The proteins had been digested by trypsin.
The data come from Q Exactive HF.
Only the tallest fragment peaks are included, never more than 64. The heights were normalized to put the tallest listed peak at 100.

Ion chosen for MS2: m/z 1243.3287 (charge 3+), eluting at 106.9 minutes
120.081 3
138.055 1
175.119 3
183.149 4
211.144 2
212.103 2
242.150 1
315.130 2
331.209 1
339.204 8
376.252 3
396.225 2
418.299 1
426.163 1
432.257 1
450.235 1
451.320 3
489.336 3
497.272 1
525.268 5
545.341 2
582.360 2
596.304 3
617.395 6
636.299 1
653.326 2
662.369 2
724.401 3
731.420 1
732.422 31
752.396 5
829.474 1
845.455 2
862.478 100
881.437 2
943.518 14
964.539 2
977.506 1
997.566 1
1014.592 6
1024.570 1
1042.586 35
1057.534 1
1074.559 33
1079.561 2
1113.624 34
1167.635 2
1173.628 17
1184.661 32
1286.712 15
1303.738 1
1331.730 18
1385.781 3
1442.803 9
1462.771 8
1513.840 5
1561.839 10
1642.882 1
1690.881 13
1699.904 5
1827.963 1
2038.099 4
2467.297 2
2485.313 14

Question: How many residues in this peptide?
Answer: A total of 33 residues.

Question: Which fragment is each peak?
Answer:
m/z 175.119: y(1)
m/z 331.209: y(3)
m/z 432.257: y(4)
m/z 545.341: y(5)
m/z 862.478: y(8)
m/z 977.506: y(9)
m/z 1074.559: y(10)
m/z 1173.628: y(11)
m/z 1286.712: y(12)
m/z 1385.781: y(13)
m/z 1442.803: y(14)
m/z 1513.840: y(15)
m/z 1642.882: y(16)
m/z 1699.904: y(17)
m/z 1827.963: y(18)
m/z 2038.099: y(20)
m/z 376.252: b(1)
m/z 489.336: b(2)
m/z 617.395: b(3)
m/z 732.422: b(4)
m/z 829.474: b(5)
m/z 943.518: b(6)
m/z 1042.586: b(7)
m/z 1113.624: b(8)
m/z 1184.661: b(9)
m/z 1331.730: b(10)
m/z 1462.771: b(11)
m/z 1561.839: b(12)
m/z 1690.881: b(13)
m/z 845.455: y(8)-NH3
m/z 1057.534: y(10)-NH3
m/z 1024.570: b(7)-H2O
m/z 1167.635: b(9)-NH3
m/z 1014.592: a(7)
m/z 1303.738: a(10)
m/z 183.149: PI-CO internal
m/z 211.144: PI internal
m/z 212.103: PN internal
m/z 242.150: LQ internal
m/z 315.130: QGE internal
m/z 339.204: PIQ internal
m/z 396.225: PIQG internal
m/z 525.268: PIQGE internal
m/z 596.304: PIQGEA internal
m/z 120.081: Imm-F

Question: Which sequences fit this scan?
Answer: {"(+304.21)-ALQDPNVAAFMVEPIQGEAGVIVPDPGYLTGVR": "secure"}

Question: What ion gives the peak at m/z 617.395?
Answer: The signal at m/z 617.395 is annotated b(3): the first 3 residues (ALQ), charge 1+.